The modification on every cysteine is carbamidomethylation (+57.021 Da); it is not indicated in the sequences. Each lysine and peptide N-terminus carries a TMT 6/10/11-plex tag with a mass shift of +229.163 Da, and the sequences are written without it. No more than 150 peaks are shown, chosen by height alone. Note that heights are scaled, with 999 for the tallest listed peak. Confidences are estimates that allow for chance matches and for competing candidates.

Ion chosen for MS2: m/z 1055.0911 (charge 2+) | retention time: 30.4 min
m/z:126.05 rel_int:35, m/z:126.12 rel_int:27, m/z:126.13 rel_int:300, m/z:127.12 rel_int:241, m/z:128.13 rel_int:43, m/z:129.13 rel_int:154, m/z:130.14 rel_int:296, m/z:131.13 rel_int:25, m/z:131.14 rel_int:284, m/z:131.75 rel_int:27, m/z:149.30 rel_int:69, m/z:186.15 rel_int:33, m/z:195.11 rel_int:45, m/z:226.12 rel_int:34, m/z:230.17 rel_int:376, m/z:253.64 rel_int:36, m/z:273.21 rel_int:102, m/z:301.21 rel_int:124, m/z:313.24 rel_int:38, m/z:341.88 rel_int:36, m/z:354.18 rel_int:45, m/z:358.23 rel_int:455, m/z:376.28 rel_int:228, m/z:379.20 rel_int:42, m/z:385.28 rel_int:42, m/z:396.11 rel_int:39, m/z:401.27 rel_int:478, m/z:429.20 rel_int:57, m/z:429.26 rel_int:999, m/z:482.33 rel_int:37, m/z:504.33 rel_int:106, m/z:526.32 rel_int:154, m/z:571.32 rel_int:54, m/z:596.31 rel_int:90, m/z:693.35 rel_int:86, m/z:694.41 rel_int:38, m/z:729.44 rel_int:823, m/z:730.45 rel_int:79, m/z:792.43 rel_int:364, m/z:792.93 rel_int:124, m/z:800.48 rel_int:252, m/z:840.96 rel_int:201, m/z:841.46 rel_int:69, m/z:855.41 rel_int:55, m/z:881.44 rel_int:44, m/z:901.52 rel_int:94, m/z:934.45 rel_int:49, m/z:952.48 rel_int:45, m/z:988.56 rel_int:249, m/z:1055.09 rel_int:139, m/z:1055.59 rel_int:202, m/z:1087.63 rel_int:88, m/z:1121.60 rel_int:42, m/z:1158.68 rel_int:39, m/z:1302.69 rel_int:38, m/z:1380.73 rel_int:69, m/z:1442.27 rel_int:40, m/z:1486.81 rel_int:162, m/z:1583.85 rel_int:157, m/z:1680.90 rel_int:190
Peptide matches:
- AGAPPPSGSAVSTAPQQK | 99%
Molecular formula: C86[13C]8H155N23[15N]2O29; Precursor mass error: +2.1 ppm; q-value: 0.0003; Stretches of unproven order: P6-A10, P15-Q16
Assigned peaks:
429.26,b3
729.44,y4
401.27,a3
358.23,b2
230.17,whole tag
792.43,y14++
126.13,tag reporter
130.14,tag reporter
131.14,tag reporter
800.48,y5
988.56,y7
127.12,tag reporter
376.28,y1
1055.59,precursor++ isotope
840.96,y15++
1680.90,y15
1486.81,y13
1583.85,y14
129.13,tag reporter
526.32,b4
1055.09,precursor++
792.93,y14++ isotope
301.21,b1
504.33,y2
273.21,a1
901.52,y6
1087.63,y8
730.45,y4 isotope
1380.73,b14
841.46,y15++ isotope
571.32,y9-NH3++
195.11,internal PP
354.18,internal PQQ
128.13,tag reporter
379.20,internal PPPS
1121.60,b11
226.12,internal PQ
126.12,tag reporter

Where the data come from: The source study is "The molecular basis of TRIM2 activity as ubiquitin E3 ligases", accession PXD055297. The study covers Homo sapiens and Mus musculus. The proteins underwent trypsin digestion. For these spectra the fragmentation method was HCD.